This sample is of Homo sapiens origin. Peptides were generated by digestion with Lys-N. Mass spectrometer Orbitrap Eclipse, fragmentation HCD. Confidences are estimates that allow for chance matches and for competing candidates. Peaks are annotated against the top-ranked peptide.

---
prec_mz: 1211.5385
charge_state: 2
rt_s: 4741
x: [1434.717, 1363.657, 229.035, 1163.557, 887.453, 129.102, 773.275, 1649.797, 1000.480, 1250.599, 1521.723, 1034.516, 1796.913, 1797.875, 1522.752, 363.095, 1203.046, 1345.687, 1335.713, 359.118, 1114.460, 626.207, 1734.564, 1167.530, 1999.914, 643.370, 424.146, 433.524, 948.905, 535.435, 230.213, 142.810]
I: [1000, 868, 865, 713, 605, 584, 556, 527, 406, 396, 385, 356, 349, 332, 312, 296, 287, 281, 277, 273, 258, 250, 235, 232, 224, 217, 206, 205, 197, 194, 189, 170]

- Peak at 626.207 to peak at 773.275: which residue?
  They sit 147.068 apart, and that matches phenylalanine (F) (residue mass 147.068).

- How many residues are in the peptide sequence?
  The peptide is 22 residues long.

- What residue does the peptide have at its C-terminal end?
  A (alanine).

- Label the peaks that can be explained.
  424.146 (y4), 626.207 (y6), 773.275 (y7), 643.370 (b6), 887.453 (b8), 1034.516 (b9), 1163.557 (b10), 1250.599 (b11), 1363.657 (b12), 1434.717 (b13), 1521.723 (b14), 1649.797 (b15), 1345.687 (b12-H2O), 1203.046 (prec-NH3^2), 363.095 (internal SDC[Carbamidomethyl])

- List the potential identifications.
  KIKSGEEDFESLASQFSDC[Carbamidomethyl]SSA, very high, 99%

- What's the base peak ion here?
  The identity of the m/z 1434.717 peak is b13: the first 13 residues (KIKSGEEDFESLA), charge 1+.

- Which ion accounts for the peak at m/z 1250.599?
  The peak at m/z 1250.599 belongs to b11, i.e. the first 11 residues (KIKSGEEDFES), charge 1+.

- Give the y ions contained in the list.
  y4, y6 and y7.